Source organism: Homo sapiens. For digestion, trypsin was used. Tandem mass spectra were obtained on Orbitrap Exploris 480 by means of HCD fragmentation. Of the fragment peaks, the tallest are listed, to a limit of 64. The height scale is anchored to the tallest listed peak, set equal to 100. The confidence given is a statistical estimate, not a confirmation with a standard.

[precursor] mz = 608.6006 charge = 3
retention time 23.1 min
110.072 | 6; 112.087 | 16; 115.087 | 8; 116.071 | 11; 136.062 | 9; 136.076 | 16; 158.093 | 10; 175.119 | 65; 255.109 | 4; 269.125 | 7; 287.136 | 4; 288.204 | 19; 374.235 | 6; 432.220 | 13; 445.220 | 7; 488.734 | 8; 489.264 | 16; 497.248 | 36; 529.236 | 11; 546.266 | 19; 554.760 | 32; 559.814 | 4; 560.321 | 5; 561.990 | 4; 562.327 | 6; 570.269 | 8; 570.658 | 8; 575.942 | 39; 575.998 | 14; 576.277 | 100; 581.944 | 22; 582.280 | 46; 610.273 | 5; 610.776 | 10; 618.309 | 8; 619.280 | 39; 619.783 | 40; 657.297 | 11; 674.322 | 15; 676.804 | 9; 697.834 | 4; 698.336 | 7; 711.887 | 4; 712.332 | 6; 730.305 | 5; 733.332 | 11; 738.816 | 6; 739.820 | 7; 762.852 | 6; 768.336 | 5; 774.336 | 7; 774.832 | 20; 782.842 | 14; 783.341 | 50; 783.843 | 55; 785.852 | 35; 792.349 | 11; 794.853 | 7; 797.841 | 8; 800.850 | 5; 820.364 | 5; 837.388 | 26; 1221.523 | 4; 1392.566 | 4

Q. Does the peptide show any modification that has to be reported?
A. Yes. On the peptide: a TMTpro tag on the N-terminus and phosphorylation on S1.

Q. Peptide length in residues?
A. Number of residues: 12.

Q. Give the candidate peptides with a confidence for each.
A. [TMTpro]-S[Phospho]DEDRYQNGAER [0.99]

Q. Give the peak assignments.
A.
mz,ion
112.087,Imm-R-NH3
136.076,Imm-Y
158.093,y_1-NH3+
175.119,y_1+
287.136,y_2-NH3+
432.220,y_4+
445.220,b_5-H3PO4++
488.734,y_8-NH3++
489.264,b_2-H3PO4+
497.248,y_8++
529.236,y_5-NH3+
546.266,y_5+
554.760,y_9++
575.942,p-H3PO4+++
610.273,y_10-H2O++
610.776,y_10-NH3++
618.309,b_3-H3PO4+
619.280,y_10++
619.783,y_10++ M+1
657.297,y_6-NH3+
674.322,y_6+
676.804,y_11++
733.332,b_4-H3PO4+
820.364,y_7-NH3+
837.388,y_7+
1392.566,b_8+

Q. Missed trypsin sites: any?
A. 1 missed: after R5.

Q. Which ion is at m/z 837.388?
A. That's y_7+ at m/z 837.388, in other words the last 7 residues (YQNGAER), charge 1+.